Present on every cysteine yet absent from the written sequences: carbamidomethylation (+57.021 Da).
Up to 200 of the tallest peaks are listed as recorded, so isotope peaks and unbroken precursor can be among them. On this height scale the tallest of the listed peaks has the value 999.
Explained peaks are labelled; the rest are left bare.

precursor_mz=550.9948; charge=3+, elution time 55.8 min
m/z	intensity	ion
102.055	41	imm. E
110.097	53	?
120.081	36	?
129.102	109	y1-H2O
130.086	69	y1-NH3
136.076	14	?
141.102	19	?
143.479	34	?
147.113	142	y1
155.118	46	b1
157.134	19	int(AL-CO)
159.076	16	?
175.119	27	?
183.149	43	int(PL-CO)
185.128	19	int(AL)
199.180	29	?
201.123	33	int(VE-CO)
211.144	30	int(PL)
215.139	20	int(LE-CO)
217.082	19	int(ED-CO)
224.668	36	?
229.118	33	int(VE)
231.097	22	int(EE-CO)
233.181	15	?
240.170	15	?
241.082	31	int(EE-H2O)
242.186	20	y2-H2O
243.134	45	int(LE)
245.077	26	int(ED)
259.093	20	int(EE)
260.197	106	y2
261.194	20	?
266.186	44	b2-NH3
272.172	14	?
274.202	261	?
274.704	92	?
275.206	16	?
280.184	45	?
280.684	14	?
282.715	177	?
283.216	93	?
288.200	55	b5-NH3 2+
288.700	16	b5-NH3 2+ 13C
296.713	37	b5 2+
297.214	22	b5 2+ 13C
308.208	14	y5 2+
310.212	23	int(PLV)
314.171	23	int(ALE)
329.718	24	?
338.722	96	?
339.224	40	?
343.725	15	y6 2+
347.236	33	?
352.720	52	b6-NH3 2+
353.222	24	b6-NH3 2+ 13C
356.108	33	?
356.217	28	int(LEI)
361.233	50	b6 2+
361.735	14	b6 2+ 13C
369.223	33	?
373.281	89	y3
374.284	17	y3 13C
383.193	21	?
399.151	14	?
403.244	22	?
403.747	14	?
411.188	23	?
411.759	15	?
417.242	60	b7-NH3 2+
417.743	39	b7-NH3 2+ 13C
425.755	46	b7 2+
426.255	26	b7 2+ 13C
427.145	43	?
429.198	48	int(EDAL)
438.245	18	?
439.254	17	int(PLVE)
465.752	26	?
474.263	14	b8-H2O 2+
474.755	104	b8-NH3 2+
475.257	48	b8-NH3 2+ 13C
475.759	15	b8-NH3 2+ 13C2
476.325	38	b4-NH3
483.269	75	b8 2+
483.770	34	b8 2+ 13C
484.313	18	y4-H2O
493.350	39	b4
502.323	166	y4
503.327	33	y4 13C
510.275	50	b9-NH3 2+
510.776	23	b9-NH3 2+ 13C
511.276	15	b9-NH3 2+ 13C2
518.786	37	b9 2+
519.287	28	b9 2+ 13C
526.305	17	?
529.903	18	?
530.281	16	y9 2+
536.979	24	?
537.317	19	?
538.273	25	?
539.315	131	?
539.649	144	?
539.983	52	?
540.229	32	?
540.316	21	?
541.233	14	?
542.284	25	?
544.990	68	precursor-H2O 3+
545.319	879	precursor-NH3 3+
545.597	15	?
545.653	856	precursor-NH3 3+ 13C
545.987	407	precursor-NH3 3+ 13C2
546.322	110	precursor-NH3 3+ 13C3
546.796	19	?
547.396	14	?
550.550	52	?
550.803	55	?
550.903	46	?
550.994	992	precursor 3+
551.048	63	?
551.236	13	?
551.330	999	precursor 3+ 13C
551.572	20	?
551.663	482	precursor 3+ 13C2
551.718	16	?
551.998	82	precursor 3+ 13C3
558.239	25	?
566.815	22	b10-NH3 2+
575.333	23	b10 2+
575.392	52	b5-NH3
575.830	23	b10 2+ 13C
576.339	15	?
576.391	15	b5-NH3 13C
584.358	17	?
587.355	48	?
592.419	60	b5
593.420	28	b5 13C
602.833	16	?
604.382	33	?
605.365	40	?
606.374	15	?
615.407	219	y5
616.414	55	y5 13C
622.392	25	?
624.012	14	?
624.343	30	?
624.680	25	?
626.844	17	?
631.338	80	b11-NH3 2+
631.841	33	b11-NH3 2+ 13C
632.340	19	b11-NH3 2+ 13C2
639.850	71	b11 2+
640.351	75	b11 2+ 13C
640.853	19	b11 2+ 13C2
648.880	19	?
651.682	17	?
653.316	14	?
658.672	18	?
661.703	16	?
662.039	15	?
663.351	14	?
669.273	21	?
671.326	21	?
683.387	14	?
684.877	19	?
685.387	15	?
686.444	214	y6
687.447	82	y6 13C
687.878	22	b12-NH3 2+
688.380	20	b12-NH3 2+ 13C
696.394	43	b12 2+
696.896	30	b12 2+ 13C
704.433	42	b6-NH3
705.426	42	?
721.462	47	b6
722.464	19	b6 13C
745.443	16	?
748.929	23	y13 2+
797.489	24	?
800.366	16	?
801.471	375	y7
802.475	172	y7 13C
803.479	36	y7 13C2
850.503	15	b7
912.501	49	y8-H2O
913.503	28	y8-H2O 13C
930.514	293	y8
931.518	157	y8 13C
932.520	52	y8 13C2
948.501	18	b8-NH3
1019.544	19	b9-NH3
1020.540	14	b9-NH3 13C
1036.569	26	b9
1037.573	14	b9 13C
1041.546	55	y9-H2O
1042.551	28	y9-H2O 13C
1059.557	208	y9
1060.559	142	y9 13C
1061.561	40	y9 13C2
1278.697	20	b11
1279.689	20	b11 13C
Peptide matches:
- [+26.0157]-KKPLVEEDALEILK [0.90]
Modifications: an acetaldehyde adduct on the N-terminus | Precursor error: +1.3 ppm | Bonds covered: 11 of 13 | From protein: Condensin complex subunit capg-1 (capg-1, G5EFJ4)

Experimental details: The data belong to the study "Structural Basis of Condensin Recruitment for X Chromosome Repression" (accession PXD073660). Species sampled: Caenorhabditis elegans. The sample: treatment: BS3 cross-linking; dose: 0.5 mM BS3; extract: in-gel trypsin digest of cross-linked bands. Proteins were cut into peptides with trypsin. The mass spectrometer was Orbitrap Ascend.